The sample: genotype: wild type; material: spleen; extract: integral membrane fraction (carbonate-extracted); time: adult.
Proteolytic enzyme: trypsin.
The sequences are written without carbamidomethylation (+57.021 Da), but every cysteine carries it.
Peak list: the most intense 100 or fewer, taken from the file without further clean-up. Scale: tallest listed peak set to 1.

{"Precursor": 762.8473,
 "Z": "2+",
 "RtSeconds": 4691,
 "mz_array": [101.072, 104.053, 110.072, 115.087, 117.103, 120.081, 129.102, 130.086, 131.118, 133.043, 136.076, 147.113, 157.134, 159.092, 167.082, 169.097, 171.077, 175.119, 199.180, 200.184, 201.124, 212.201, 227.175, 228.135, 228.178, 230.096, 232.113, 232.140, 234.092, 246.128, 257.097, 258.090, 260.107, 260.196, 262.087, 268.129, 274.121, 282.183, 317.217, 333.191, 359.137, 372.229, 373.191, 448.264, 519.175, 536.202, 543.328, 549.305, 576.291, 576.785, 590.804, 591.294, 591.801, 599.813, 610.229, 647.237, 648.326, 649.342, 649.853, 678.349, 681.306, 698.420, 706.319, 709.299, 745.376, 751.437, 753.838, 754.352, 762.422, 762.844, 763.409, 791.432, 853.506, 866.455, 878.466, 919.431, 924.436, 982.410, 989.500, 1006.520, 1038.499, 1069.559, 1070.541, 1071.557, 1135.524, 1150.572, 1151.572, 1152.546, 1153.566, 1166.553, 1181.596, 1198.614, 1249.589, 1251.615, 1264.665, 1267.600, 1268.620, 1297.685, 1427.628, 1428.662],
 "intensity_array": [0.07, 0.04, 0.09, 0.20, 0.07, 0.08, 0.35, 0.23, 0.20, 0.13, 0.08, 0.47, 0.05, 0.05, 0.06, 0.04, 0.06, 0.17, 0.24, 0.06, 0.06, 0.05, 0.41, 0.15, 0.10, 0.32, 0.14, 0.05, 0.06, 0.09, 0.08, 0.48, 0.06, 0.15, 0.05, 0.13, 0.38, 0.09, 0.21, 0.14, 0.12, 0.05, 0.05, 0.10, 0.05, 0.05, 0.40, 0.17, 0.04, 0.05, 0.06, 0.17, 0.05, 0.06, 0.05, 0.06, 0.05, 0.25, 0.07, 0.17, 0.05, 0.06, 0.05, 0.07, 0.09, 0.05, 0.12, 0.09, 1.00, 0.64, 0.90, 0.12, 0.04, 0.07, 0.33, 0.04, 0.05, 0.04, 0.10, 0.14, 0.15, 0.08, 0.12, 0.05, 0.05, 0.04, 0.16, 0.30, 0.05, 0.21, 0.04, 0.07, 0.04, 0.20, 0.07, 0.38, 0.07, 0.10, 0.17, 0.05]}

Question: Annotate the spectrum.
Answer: 147.113 is y1 +K, 260.196 is y2 +L, 317.217 is y3 +G, 549.305 is y5 +TM, 678.349 is y6 +E, 791.432 is y7 +L, 878.466 is y8 +S, 1006.520 is y9 +Q, 1166.553 is y10 +C, 1267.600 is y11 +T, 1427.628 is y12 +C, 258.090 is b2 +PC, 359.137 is b3 +T, 129.102 is y1-H2O, 130.086 is y1-NH3, 989.500 is y9-NH3, 1249.589 is y11-H2O, 230.096 is a2, 753.838 is prec-H2O++, 762.844 is prec++, 101.072 is imm Q, 104.053 is imm M, 133.043 is imm C(cam)

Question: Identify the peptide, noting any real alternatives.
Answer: {"PCTCQSLETMGLK": "high"}

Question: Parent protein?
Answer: Platelet glycoprotein IX (Gp9, O88186), residues 23 to 35.